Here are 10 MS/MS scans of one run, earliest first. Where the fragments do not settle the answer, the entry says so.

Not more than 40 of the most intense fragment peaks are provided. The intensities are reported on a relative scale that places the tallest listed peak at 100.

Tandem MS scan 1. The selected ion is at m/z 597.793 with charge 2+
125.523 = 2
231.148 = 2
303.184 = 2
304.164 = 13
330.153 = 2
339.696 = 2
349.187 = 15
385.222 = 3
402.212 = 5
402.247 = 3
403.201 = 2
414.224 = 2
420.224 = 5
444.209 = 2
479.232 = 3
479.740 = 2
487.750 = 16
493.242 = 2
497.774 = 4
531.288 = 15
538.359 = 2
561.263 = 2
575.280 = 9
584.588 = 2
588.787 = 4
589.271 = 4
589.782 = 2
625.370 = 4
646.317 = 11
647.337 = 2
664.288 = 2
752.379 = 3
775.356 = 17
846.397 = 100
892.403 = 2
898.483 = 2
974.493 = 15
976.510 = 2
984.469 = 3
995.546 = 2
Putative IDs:
  (+57.02)-YKAEDEVQR - 80%
Identified fragments:
125.523 = 2 ?
231.148 = 2 ?
303.184 = 2 ?
304.164 = 13 ?
330.153 = 2 ?
339.696 = 2 ?
349.187 = 15 b2+
385.222 = 3 y3-NH3+
402.212 = 5 b3-H2O+
402.247 = 3 y3+
403.201 = 2 b3-NH3+
414.224 = 2 ?
420.224 = 5 b3+
444.209 = 2 KAED internal
479.232 = 3 y8-NH3++
479.740 = 2 ?
487.750 = 16 y8++
493.242 = 2 ?
497.774 = 4 ?
531.288 = 15 y4+
538.359 = 2 ?
561.263 = 2 ?
575.280 = 9 ?
584.588 = 2 ?
588.787 = 4 precursor-H2O++
589.271 = 4 precursor-NH3++
589.782 = 2 ?
625.370 = 4 ?
646.317 = 11 y5+
647.337 = 2 ?
664.288 = 2 b5+
752.379 = 3 ?
775.356 = 17 y6+
846.397 = 100 y7+
892.403 = 2 b7+
898.483 = 2 ?
974.493 = 15 y8+
976.510 = 2 ?
984.469 = 3 ?
995.546 = 2 ?

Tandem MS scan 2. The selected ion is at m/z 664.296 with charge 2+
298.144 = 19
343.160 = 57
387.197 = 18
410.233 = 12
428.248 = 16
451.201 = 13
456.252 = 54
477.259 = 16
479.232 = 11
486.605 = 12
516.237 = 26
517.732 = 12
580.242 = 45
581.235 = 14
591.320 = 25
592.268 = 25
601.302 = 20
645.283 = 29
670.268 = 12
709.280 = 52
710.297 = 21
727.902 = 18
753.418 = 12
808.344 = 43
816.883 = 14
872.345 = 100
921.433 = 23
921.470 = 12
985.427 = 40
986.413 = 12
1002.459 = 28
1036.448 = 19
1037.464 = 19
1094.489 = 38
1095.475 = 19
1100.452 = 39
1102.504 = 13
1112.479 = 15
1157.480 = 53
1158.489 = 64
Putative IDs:
  (+57.02)-LGDLYEEEM(+15.99)R - 75%
Identified fragments:
298.144 = 19 ?
343.160 = 57 b3+
387.197 = 18 y3-CH4SO+
410.233 = 12 ?
428.248 = 16 a4+
451.201 = 13 y3+
456.252 = 54 b4+
477.259 = 16 ?
479.232 = 11 ?
486.605 = 12 ?
516.237 = 26 y4-CH4SO+
517.732 = 12 ?
580.242 = 45 y4+
581.235 = 14 ?
591.320 = 25 ?
592.268 = 25 ?
601.302 = 20 b5-H2O+
645.283 = 29 y5-CH4SO+
670.268 = 12 ?
709.280 = 52 y5+
710.297 = 21 ?
727.902 = 18 ?
753.418 = 12 ?
808.344 = 43 y6-CH4SO+
816.883 = 14 ?
872.345 = 100 y6+
921.433 = 23 y7-CH4SO+
921.470 = 12 ?
985.427 = 40 y7+
986.413 = 12 ?
1002.459 = 28 ?
1036.448 = 19 ?
1037.464 = 19 ?
1094.489 = 38 ?
1095.475 = 19 ?
1100.452 = 39 y8+
1102.504 = 13 ?
1112.479 = 15 ?
1157.480 = 53 y9+
1158.489 = 64 y9+ 13C

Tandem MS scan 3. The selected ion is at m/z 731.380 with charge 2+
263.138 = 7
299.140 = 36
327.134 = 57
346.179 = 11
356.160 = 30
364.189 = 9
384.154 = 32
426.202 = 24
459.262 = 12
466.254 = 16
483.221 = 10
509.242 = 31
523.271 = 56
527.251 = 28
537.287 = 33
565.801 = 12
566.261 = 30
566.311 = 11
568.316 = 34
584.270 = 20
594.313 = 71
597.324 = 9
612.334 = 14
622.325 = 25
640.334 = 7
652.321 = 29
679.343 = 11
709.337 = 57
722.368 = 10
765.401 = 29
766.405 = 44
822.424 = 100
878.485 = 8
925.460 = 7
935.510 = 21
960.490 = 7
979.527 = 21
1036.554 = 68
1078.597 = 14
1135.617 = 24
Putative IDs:
  YYVTIIDAPGH(+57.02)R - 55%
  YYVTIID(+57.02)APGHR - 15%
Too few site-determining ions to place the modification firmly.
Identified fragments under the best match:
263.138 = 7 YV internal
299.140 = 36 a2+
327.134 = 57 b2+
346.179 = 11 YVT-H2O internal
356.160 = 30 ?
364.189 = 9 YVT internal
384.154 = 32 ?
426.202 = 24 b3+
459.262 = 12 ?
466.254 = 16 ?
483.221 = 10 ?
509.242 = 31 b4-H2O+
523.271 = 56 y4+
527.251 = 28 b4+
537.287 = 33 ?
565.801 = 12 ?
566.261 = 30 ?
566.311 = 11 ?
568.316 = 34 y10++
584.270 = 20 ?
594.313 = 71 y5+
597.324 = 9 ?
612.334 = 14 ?
622.325 = 25 b5-H2O+
640.334 = 7 b5+
652.321 = 29 ?
679.343 = 11 ?
709.337 = 57 y6+
722.368 = 10 precursor-H2O++
765.401 = 29 ?
766.405 = 44 ?
822.424 = 100 y7+
878.485 = 8 ?
925.460 = 7 ?
935.510 = 21 y8+
960.490 = 7 ?
979.527 = 21 ?
1036.554 = 68 ?
1078.597 = 14 ?
1135.617 = 24 y10+

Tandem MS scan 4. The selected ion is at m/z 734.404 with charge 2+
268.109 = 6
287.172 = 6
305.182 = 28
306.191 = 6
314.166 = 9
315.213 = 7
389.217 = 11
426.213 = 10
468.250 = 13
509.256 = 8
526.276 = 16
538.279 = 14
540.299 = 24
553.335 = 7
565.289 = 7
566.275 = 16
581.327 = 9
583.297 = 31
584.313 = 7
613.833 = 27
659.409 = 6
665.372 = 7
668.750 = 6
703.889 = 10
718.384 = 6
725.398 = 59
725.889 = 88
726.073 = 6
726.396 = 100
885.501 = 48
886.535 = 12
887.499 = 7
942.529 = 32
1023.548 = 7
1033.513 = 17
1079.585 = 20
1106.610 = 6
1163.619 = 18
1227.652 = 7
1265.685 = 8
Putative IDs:
  QLFH(+57.02)PEQLITGK - 40%
Identified fragments:
268.109 = 6 ?
287.172 = 6 y3-H2O+
305.182 = 28 y3+
306.191 = 6 ?
314.166 = 9 ?
315.213 = 7 ?
389.217 = 11 b3+
426.213 = 10 ?
468.250 = 13 ?
509.256 = 8 ?
526.276 = 16 ?
538.279 = 14 ?
540.299 = 24 y9++
553.335 = 7 ?
565.289 = 7 b4-H2O+
566.275 = 16 b4-NH3+
581.327 = 9 PEQLI internal
583.297 = 31 b4+
584.313 = 7 ?
613.833 = 27 y10++
659.409 = 6 y6+
665.372 = 7 ?
668.750 = 6 ?
703.889 = 10 ?
718.384 = 6 ?
725.398 = 59 precursor-H2O++
725.889 = 88 precursor-NH3++
726.073 = 6 ?
726.396 = 100 precursor-NH3++ 13C
885.501 = 48 y8+
886.535 = 12 ?
887.499 = 7 ?
942.529 = 32 ?
1023.548 = 7 ?
1033.513 = 17 b8-NH3+
1079.585 = 20 y9+
1106.610 = 6 ?
1163.619 = 18 b9+
1227.652 = 7 ?
1265.685 = 8 ?

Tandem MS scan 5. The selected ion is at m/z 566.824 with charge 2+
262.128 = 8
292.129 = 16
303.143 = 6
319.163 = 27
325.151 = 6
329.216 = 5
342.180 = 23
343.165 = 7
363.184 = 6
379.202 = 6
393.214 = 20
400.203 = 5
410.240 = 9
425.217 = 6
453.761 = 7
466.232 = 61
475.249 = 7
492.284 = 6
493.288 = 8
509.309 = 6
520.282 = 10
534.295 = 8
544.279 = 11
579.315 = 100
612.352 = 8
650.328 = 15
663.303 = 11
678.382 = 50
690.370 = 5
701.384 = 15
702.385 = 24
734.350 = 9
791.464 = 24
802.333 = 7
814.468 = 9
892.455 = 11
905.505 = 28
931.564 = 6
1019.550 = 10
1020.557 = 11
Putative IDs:
  LNNLVLFD(+57.02)K - 70%
Identified fragments:
262.128 = 8 ?
292.129 = 16 ?
303.143 = 6 ?
319.163 = 27 y2+
325.151 = 6 b3-NH3+
329.216 = 5 ?
342.180 = 23 b3+
343.165 = 7 ?
363.184 = 6 ?
379.202 = 6 ?
393.214 = 20 ?
400.203 = 5 ?
410.240 = 9 ?
425.217 = 6 ?
453.761 = 7 ?
466.232 = 61 y3+
475.249 = 7 ?
492.284 = 6 ?
493.288 = 8 ?
509.309 = 6 ?
520.282 = 10 ?
534.295 = 8 ?
544.279 = 11 ?
579.315 = 100 y4+
612.352 = 8 ?
650.328 = 15 ?
663.303 = 11 ?
678.382 = 50 y5+
690.370 = 5 ?
701.384 = 15 ?
702.385 = 24 ?
734.350 = 9 ?
791.464 = 24 y6+
802.333 = 7 ?
814.468 = 9 b7+
892.455 = 11 ?
905.505 = 28 y7+
931.564 = 6 ?
1019.550 = 10 y8+
1020.557 = 11 y8+ 13C

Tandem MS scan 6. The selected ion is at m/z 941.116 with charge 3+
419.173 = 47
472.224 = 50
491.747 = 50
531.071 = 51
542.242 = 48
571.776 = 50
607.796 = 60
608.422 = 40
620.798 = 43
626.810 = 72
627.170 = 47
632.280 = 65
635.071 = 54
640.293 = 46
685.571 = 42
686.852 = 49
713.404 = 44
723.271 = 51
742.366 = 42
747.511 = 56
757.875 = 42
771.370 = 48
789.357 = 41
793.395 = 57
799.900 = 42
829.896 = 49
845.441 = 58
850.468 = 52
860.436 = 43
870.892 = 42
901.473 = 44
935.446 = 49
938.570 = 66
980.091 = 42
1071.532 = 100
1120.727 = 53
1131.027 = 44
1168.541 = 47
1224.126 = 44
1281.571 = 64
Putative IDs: unassigned

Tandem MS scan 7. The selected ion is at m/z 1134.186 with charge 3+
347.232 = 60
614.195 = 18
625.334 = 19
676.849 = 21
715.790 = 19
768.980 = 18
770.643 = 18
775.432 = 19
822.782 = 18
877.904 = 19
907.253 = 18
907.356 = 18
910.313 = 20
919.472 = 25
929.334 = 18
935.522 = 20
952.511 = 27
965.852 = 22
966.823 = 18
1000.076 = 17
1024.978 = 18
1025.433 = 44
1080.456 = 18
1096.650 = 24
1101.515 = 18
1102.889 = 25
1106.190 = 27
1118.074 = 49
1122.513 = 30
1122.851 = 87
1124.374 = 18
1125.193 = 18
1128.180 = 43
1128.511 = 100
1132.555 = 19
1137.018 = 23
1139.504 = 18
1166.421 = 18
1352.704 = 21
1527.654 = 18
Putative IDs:
  (+57.02)-ESESC(+57.02)DC(+57.02)LQGFQLTHSLGGGTGSGM(+15.99)GTLLISK - 35%
Identified fragments:
347.232 = 60 y3+
614.195 = 18 ?
625.334 = 19 ?
676.849 = 21 ?
715.790 = 19 ?
768.980 = 18 ?
770.643 = 18 ?
775.432 = 19 ?
822.782 = 18 ?
877.904 = 19 ?
907.253 = 18 b7-H2O+
907.356 = 18 ?
910.313 = 20 ?
919.472 = 25 ?
929.334 = 18 ?
935.522 = 20 y9+
952.511 = 27 ?
965.852 = 22 ?
966.823 = 18 ?
1000.076 = 17 ?
1024.978 = 18 ?
1025.433 = 44 b17++
1080.456 = 18 ?
1096.650 = 24 ?
1101.515 = 18 ?
1102.889 = 25 ?
1106.190 = 27 ?
1118.074 = 49 y23++
1122.513 = 30 ?
1122.851 = 87 ?
1124.374 = 18 ?
1125.193 = 18 ?
1128.180 = 43 precursor-H2O+++
1128.511 = 100 precursor-NH3+++
1132.555 = 19 ?
1137.018 = 23 ?
1139.504 = 18 ?
1166.421 = 18 b9+
1352.704 = 21 ?
1527.654 = 18 b29++

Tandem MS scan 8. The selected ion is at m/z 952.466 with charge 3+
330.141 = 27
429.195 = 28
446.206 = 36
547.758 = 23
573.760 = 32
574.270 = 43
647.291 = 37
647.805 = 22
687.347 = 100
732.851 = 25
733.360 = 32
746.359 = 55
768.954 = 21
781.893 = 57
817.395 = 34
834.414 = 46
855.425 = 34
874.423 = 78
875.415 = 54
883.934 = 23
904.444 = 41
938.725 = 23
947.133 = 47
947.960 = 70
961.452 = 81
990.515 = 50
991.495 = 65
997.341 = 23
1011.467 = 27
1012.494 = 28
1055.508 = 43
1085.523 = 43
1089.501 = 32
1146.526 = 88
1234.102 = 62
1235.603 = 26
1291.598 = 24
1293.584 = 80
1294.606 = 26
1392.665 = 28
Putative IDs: unidentified

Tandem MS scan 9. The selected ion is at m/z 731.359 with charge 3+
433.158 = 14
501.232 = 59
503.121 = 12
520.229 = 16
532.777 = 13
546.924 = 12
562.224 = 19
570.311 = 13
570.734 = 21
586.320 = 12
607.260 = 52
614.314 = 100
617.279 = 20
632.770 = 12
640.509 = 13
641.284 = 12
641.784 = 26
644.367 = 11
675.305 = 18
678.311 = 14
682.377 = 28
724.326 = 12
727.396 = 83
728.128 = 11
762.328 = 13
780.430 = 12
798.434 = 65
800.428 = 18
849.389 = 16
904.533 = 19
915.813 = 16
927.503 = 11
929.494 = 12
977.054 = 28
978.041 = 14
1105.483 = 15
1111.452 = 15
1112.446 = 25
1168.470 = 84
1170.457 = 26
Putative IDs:
  (+57.02)-SLQDIIAILGM(+15.99)DELSEEDK - 75%
Identified fragments:
433.158 = 14 ?
501.232 = 59 b4+
503.121 = 12 ?
520.229 = 16 y4+
532.777 = 13 ?
546.924 = 12 ?
562.224 = 19 ?
570.311 = 13 ?
570.734 = 21 ?
586.320 = 12 a5+
607.260 = 52 y5+
614.314 = 100 b5+
617.279 = 20 ?
632.770 = 12 y11-NH3++
640.509 = 13 ?
641.284 = 12 y11++
641.784 = 26 ?
644.367 = 11 ?
675.305 = 18 ?
678.311 = 14 ?
682.377 = 28 ?
724.326 = 12 y13-H2O++
727.396 = 83 b6+
728.128 = 11 ?
762.328 = 13 ?
780.430 = 12 b7-H2O+
798.434 = 65 b7+
800.428 = 18 ?
849.389 = 16 y7+
904.533 = 19 ?
915.813 = 16 ?
927.503 = 11 ?
929.494 = 12 ?
977.054 = 28 ?
978.041 = 14 ?
1105.483 = 15 ?
1111.452 = 15 y9+
1112.446 = 25 ?
1168.470 = 84 y10+
1170.457 = 26 ?

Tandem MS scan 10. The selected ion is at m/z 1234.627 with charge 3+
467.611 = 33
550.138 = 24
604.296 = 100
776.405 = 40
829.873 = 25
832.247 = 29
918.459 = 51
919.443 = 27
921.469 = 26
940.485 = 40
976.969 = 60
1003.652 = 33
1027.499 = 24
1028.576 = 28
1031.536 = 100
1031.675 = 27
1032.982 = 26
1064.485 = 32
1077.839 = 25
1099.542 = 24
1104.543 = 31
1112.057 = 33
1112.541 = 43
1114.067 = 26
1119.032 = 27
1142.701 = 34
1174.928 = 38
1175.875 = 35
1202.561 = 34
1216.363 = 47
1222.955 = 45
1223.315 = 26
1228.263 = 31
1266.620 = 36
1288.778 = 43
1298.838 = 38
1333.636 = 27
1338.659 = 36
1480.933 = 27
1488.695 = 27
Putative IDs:
  AAIQTFQNTYQVLAVTFNDTSDQIISGGIDNDIK at M+1 - 35%
  AAIQTFQNTYQVLAVTFN(+0.98)DTSDQIISGGIDNDIK - 15%
  AAIQTFQNTYQVLAVTFNDTSDQ(+0.98)IISGGIDNDIK - 5%
Identified fragments under the best match:
467.611 = 33 ?
550.138 = 24 ?
604.296 = 100 y5+
776.405 = 40 ?
829.873 = 25 ?
832.247 = 29 ?
918.459 = 51 y9+
919.443 = 27 ?
921.469 = 26 ?
940.485 = 40 ?
976.969 = 60 ?
1003.652 = 33 ?
1027.499 = 24 ?
1028.576 = 28 ?
1031.536 = 100 y10+
1031.675 = 27 ?
1032.982 = 26 ?
1064.485 = 32 ?
1077.839 = 25 ?
1099.542 = 24 ?
1104.543 = 31 ?
1112.057 = 33 y21++
1112.541 = 43 ?
1114.067 = 26 ?
1119.032 = 27 ?
1142.701 = 34 ?
1174.928 = 38 ?
1175.875 = 35 ?
1202.561 = 34 ?
1216.363 = 47 ?
1222.955 = 45 ?
1223.315 = 26 ?
1228.263 = 31 ?
1266.620 = 36 b11+
1288.778 = 43 ?
1298.838 = 38 ?
1333.636 = 27 ?
1338.659 = 36 ?
1480.933 = 27 ?
1488.695 = 27 ?

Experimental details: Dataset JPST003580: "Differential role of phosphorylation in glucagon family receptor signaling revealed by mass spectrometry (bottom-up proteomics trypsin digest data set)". Organism: Homo sapiens. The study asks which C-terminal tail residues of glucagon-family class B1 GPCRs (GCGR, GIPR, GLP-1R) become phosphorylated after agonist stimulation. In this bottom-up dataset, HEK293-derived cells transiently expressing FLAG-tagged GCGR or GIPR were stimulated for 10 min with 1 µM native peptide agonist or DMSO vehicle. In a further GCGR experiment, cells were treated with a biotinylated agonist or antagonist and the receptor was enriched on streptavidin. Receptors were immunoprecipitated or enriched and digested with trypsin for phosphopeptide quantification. Recorded for this sample: strain: FreeStyle 293-F; material: cells; treatment: glucagon (1-29); dose: 1 µM; time: 10 min. Digest: trypsin.